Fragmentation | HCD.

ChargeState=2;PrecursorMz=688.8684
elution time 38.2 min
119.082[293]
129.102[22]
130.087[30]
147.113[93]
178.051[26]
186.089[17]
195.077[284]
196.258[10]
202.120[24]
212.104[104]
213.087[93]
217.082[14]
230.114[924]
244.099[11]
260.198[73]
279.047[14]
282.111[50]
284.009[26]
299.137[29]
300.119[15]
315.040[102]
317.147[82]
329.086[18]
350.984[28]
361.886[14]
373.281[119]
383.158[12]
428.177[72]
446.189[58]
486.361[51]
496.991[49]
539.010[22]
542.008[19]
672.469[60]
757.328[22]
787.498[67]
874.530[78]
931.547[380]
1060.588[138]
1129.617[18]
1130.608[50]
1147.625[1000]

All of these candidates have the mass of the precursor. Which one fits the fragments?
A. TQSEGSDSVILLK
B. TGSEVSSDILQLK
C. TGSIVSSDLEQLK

A, peptide TQSEGSDSVILLK. b and y ions matched in the spectrum: 13 for A, 2 for B and 2 for C.

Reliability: firm, 99%
Ion assignments:
- y(1), 147.11
- y(2), 260.20
- y(3), 373.28
- y(4), 486.36
- y(6), 672.47
- y(7), 787.50
- y(8), 874.53
- y(9), 931.55
- y(10), 1060.59
- y(11), 1147.63
- b(2), 230.11
- b(3), 317.15
- b(4), 446.19
- y(1)-H2O, 129.10
- y(1)-NH3, 130.09
- y(11)-H2O, 1129.62
- y(11)-NH3, 1130.61
- b(2)-H2O, 212.10
- b(2)-NH3, 213.09
- b(3)-H2O, 299.14
- b(3)-NH3, 300.12
- b(4)-H2O, 428.18
- a(2), 202.12
- internal SE, 217.08